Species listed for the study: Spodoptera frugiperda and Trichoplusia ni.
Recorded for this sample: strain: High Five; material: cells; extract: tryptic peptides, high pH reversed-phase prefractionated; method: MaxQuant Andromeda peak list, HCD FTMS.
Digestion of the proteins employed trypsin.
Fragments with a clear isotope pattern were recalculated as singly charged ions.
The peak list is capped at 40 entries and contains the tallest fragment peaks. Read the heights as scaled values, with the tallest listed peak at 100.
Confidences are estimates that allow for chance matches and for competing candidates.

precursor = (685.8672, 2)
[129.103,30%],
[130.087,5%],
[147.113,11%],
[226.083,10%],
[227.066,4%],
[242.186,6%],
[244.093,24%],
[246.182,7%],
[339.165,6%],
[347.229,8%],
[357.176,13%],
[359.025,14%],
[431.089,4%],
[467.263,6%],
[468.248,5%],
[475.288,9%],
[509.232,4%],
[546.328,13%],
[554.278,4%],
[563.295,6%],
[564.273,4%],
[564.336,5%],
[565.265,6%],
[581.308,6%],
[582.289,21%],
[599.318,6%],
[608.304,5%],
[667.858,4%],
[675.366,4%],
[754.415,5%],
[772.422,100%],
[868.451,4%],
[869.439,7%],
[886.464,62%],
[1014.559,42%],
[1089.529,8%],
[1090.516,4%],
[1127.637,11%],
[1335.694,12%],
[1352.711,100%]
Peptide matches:
#1 QDIKNPEAGATVK (confidence 0.99)
Mods: none
Chemical formula: C58H99N17O21
Theoretical neutral mass: 1369.7201 Da
Cleavages seen: 10 of 12
Measured neutral mass: 1369.720 Da
Fragment annotation: {"y8": 772.422, "y9": 886.464, "y10": 1014.559, "y1-H2O": 129.103, "b2": 244.093, "b5-NH3": 582.289, "b3": 357.176, "y6": 546.328, "y1": 147.113, "y11": 1127.637, "b2-H2O": 226.083, "y5": 475.288, "y3": 347.229, "y2": 246.182, "y9-NH3": 869.439, "b5-H2O": 581.308, "b5": 599.318, "IK internal": 242.186, "b3-H2O": 339.165, "b4-H2O": 467.263, "y8-H2O": 754.415, "b4-NH3": 468.248, "y1-NH3": 130.087, "b11-H2O(2+)": 554.278, "y7": 675.366, "b2-NH3": 227.066, "y9-H2O": 868.451}